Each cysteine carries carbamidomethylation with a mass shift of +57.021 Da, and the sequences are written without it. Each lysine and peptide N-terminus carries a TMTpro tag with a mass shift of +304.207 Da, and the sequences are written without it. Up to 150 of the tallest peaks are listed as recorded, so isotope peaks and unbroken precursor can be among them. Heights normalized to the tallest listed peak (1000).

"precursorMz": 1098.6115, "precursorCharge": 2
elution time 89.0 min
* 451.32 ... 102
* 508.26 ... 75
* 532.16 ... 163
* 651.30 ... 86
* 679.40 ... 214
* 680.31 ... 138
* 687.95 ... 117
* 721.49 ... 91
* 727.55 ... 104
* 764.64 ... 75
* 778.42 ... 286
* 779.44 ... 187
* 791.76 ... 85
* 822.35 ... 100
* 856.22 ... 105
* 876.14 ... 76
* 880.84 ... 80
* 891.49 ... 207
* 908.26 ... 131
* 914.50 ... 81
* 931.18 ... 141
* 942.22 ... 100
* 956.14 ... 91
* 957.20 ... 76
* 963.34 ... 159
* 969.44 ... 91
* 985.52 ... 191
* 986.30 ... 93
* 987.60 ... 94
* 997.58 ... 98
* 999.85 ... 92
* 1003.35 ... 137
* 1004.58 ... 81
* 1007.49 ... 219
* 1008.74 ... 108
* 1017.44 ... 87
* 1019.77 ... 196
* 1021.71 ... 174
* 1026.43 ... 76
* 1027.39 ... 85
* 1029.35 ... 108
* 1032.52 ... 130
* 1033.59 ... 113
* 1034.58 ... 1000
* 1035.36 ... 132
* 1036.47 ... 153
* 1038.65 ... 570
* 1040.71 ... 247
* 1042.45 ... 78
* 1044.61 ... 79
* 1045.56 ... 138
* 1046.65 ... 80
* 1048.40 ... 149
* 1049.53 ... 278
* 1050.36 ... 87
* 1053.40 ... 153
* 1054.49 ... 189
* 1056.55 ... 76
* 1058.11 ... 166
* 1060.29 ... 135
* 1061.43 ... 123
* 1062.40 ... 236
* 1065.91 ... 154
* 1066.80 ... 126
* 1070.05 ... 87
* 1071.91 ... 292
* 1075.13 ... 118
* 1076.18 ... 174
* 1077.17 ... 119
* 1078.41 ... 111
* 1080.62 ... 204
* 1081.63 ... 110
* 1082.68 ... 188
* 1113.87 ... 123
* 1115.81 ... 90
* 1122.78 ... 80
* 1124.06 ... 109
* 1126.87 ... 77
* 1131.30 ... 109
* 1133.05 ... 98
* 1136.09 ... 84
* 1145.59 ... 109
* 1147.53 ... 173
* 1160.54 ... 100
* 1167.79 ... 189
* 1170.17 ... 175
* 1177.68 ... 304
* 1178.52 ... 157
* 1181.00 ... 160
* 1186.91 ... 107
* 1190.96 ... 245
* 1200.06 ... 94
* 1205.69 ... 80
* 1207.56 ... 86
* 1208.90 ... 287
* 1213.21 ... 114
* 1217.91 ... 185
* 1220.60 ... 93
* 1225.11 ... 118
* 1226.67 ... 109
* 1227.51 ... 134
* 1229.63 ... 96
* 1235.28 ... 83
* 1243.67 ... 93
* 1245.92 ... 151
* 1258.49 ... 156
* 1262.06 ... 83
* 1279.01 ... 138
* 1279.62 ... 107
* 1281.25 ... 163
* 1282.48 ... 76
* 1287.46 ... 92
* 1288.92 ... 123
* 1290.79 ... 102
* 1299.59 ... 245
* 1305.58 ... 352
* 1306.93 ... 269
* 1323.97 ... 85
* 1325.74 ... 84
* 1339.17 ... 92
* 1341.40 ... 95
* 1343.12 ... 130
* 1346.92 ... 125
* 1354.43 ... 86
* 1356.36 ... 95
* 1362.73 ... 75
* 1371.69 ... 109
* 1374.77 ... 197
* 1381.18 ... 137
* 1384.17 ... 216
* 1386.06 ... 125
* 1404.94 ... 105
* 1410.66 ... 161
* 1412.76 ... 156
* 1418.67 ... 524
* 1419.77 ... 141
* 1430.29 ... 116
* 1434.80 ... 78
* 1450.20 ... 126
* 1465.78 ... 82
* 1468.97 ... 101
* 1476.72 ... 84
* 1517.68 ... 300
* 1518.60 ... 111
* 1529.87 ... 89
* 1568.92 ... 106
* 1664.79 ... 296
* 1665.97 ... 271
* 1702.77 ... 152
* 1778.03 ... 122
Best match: NIFVLQQNLTNITMSR, 99%
PTMs: only the fixed ones
Elemental formula: C90[13C]7H163N25[15N]2O28S
Monoisotopic mass: 2195.2057 Da
Precursor mass error: +1.2 ppm
Intensity explained: 21%
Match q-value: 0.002
Protein: Exocyst complex component 4 (EXOC4, Q96A65)
Protein positions: 873-888
Protein's organism: Homo sapiens
Measured neutral mass: 2195.208 Da
Residues the ladder does not order: N8-L9, T10-R16
Peak assignments: y12 1418.67; y11 1305.58; y10 1177.68; y13 1517.68; y14 1664.79; b4 778.42; y9 1049.53; y14 iso1 1665.97; b3 679.40; b5 891.49; b9 1374.77; b4 iso1 779.44; b7 1147.53; y10 iso1 1178.52; y12 iso1 1419.77; y15 1778.03; y13 iso1 1518.60; y10-NH3 1160.54; y7 822.35; b8-H2O 1243.67; y9 iso1 1050.36; a3 651.30

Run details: Species of origin: Homo sapiens. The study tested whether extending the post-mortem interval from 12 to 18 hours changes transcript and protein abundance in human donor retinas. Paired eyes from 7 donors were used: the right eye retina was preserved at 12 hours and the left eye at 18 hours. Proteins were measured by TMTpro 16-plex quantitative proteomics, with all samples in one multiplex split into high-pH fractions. Recorded for this sample: material: retina (macular punch inferior to fovea); mixed in multiplex: post-mortem interval 12 h and 18 h, 7 donors; fraction: high pH fraction 35% acetonitrile. Enzyme used for proteolysis: trypsin. MS instrument: Orbitrap Eclipse | fragmentation: CID. Fragment tolerance: 0.5 m/z.